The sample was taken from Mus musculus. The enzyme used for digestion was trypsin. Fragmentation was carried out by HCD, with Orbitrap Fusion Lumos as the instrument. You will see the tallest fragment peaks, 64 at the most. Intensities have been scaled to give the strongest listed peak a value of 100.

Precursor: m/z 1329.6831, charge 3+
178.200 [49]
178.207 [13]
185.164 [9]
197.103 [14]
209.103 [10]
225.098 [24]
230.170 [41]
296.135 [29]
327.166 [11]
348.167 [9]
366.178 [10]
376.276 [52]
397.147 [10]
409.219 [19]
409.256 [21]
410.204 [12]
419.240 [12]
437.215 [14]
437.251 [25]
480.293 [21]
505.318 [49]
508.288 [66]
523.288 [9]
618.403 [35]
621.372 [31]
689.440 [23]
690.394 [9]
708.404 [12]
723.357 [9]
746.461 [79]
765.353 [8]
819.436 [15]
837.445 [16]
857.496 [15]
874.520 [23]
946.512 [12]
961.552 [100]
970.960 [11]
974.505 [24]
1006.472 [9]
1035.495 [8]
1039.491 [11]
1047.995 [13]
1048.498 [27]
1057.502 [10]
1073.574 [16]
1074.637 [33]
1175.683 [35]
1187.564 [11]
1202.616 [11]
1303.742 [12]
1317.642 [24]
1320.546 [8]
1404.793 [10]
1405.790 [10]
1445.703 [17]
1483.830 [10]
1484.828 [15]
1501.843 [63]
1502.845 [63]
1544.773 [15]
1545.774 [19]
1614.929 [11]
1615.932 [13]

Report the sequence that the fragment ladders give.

The precursor, m/z 1329.6831 with charge state 3+, has neutral mass 3986.027 Da.

With water plus a proton (19.018) as the starting point, the y ladder from the C-terminus reads:
y1 376.276: +357.258 = K(+229.16)
y2 505.318: +129.042 = E
y3 618.403: +113.085 = L/I
y4 689.440: +71.037 = A
y5 746.461: +57.021 = G
y6 874.520: +128.059 = Q
y7 961.552: +87.032 = S
y8 1074.637: +113.085 = L/I
y9 1175.683: +101.046 = T
y10 1303.742: +128.059 = Q
y11 1404.793: +101.051 = T
y12 1501.843: +97.050 = P
y13 1614.929: +113.086 = L/I
Final y -> MH+: 2372.11 = a gap of unknown composition

We read the b series from the N-terminus, starting from a proton (1.007):
b? 437.251: +436.244 = a gap of unknown composition
b? 508.288: +71.037 = A
b? 621.372: +113.084 = L/I
b? 708.404: +87.032 = S
b? 837.445: +129.041 = E
b? 974.505: +137.060 = H
b? 1073.574: +99.069 = V
b? 1202.616: +129.042 = E
b? 1317.642: +115.026 = D
b? 1445.703: +128.061 = possibly Q, or A + G (order not shown)
b? 1544.773: +99.070 = V

Across the two ladders, b 1544.773 to the complement of y 1614.929: 828.34 = a gap of unknown composition

That gives <gap 436.244>ALSEHVED<gap 128.061>V<gap 828.34>LPTQTLSQGALEK[+229.1629]; these steps do not settle the rest. Any L could be I.

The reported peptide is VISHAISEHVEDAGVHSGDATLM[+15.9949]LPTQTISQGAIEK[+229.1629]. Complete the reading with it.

436.244: VISH, 436.243 by calculation
128.061: AG, 128.059 by calculation
828.34: HSGDATLM[+15.9949], 828.344 by calculation
The peptide's calculated mass is 3986.026 Da.

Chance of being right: 0.99
Peaks accounted for:
ion	m/z
a2	185.164
SH-CO internal	197.103
HA internal	209.103
SH internal	225.098
intact tag	230.170
SHA internal	296.135
PTQ internal	327.166
EHV-H2O internal	348.167
EHV internal	366.178
y1	376.276
HSGD internal	397.147
ISHA internal	409.219
a4	409.256
b4-H2O	419.240
b4	437.251
a5	480.293
y2	505.318
b5	508.288
y3	618.403
b6	621.372
y4	689.440
b7-H2O	690.394
b7	708.404
b14 2+	723.357
y5	746.461
b8-H2O	819.436
b8	837.445
y6-NH3	857.496
y6	874.520
a9	946.512
y7	961.552
b19 2+	970.960
b9	974.505
b20 2+	1006.472
b21-H2O 2+	1047.995
b21-H2O 2+ isotope	1048.498
b10	1073.574
y8	1074.637
y9	1175.683
b11	1202.616
y10	1303.742
b12	1317.642
y11	1404.793
y11 isotope	1405.790
b14	1445.703
y12-H2O	1483.830
y12-NH3	1484.828
y12	1501.843
y12 isotope	1502.845
b15	1544.773
b15 isotope	1545.774
y13	1614.929
y13 isotope	1615.932